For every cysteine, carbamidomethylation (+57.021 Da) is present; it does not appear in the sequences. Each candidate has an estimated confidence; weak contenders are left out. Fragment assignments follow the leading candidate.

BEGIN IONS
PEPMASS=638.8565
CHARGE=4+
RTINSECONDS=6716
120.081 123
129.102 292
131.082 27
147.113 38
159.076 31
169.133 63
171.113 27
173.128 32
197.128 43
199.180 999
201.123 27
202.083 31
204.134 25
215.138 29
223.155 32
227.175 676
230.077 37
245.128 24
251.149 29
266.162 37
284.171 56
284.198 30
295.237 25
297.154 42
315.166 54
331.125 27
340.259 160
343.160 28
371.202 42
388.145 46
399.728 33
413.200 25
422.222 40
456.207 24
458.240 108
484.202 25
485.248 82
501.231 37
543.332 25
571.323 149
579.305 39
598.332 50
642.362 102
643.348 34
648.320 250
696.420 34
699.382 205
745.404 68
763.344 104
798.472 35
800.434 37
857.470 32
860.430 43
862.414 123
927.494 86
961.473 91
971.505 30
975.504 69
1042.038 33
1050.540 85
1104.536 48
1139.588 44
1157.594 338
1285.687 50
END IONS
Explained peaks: none
Best candidate: no reliable match
Observed mass: 2551.397 Da

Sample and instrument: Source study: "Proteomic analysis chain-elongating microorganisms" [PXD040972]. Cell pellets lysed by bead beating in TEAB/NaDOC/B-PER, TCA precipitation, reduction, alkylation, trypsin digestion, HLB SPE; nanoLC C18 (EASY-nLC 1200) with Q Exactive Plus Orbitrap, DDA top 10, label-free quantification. Enzymatic digestion was performed using trypsin. These are HCD spectra.